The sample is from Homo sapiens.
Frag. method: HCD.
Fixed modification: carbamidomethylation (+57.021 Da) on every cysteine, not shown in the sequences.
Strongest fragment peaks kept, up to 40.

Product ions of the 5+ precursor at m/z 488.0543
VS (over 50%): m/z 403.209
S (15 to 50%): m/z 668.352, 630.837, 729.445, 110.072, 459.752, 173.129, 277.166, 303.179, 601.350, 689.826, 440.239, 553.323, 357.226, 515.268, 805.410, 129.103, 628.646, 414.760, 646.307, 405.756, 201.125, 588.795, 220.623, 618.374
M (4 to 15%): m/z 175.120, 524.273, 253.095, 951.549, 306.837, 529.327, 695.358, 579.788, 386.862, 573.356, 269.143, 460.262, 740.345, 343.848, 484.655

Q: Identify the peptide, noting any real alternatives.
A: {"SIRPFKVETSDEEIHDLHQR": 0.99}

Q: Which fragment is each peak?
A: 175.120 y1, 303.179 y2, 440.239 y3, 220.623 y3^2, 553.323 y4, 277.166 y4^2, 668.352 y5, 805.410 y6, 403.209 y6^2, 269.143 y6^3, 459.752 y7^2, 306.837 y7^3, 524.273 y8^2, 588.795 y9^2, 646.307 y10^2, 689.826 y11^2, 740.345 y12^2, 201.125 b2, 357.226 b3, 601.350 b5, 729.445 b6, 414.760 b7^2, 630.837 b11^2, 695.358 b12^2, 628.646 b16^3, 515.268 y8-18^2, 579.788 y9-18^2, 405.756 b7-18^2, 173.129 a2, 573.356 a5, 253.095 internal HD, 529.327 internal RPFK, 110.072 Imm-H

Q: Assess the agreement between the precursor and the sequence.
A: We calculate m/z 488.0511, so the error is +6.5 ppm.

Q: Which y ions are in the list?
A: y1, y2, y3, y4, y5, y6, y7, y8, y9, y10, y11 and y12.